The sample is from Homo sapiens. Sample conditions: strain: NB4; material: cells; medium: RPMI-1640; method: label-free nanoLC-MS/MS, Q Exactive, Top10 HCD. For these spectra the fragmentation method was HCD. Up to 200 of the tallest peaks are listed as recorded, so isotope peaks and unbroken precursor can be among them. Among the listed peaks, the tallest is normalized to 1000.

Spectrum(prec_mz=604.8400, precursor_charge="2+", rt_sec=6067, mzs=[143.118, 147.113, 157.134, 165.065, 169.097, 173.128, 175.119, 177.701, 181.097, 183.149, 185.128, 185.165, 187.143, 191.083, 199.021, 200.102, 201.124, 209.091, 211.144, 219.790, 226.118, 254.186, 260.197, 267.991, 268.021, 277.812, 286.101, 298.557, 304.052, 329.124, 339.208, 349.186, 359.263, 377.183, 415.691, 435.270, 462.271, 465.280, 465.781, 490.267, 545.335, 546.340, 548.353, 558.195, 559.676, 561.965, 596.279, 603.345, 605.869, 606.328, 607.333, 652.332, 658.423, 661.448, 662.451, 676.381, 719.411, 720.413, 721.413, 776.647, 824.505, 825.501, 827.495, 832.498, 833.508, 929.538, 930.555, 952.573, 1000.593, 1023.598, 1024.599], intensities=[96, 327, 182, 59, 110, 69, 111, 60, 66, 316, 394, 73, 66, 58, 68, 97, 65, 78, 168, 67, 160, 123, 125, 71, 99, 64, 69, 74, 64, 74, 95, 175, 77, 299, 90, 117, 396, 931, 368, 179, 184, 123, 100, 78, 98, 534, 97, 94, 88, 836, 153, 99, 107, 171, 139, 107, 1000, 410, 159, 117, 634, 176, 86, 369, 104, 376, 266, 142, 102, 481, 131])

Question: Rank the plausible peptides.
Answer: [Gln->pyro-Glu]-QPAPLLC[Carbamidomethyl]SVLK
Assignment confidence: 99%

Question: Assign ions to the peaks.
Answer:
* 147.113 = y1
* 260.197 = y2
* 359.263 = y3
* 719.411 = y6
* 832.498 = y7
* 929.538 = y8
* 465.280 = y8^2
* 1000.593 = y9
* 209.091 = b2
* 377.183 = b4
* 490.267 = b5
* 191.083 = b2-18
* 181.097 = a2
* 349.186 = a4
* 462.271 = a5
* 465.781 = y8^2 13C
* 720.413 = y6 13C
* 721.413 = y6 13C2
* 833.508 = y7 13C